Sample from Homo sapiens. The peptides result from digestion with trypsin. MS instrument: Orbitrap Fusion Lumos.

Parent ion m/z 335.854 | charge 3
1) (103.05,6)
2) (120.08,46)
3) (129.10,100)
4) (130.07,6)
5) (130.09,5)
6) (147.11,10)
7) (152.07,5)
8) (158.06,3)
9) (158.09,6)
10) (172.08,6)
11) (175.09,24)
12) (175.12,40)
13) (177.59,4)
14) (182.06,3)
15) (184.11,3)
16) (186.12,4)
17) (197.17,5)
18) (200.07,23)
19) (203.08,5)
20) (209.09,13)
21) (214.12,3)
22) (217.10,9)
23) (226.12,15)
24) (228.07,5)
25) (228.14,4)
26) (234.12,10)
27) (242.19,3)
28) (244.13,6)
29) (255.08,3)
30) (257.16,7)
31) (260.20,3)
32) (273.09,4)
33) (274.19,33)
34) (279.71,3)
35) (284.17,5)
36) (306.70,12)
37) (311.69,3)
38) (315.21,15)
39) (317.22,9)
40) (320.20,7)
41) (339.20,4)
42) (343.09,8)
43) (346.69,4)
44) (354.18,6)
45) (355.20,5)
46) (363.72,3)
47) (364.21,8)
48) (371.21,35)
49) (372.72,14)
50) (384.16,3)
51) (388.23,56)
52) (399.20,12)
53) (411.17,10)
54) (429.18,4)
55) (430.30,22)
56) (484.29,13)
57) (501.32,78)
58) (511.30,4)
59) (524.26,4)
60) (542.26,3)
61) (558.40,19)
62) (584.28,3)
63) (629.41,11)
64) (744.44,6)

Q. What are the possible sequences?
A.
  NFDKLNVR (0.99)

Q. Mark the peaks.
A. {"y4": 501.32, "y3": 388.23, "imm. F": 120.08, "y1": 175.12, "y3-NH3": 371.21, "y2": 274.19, "y5²⁺": 315.21, "y6²⁺": 372.72, "y4-NH3": 484.29, "y5-NH3²⁺": 306.70, "y5": 629.41, "a2": 234.12, "y6-NH3²⁺": 364.21, "y2-NH3": 257.16, "y6": 744.44, "internal-DK": 244.13, "y1-NH3": 158.09, "internal-NV-CO": 186.12, "internal-LN": 228.14, "y6-H2O²⁺": 363.72, "internal-NV": 214.12, "internal-KL": 242.19}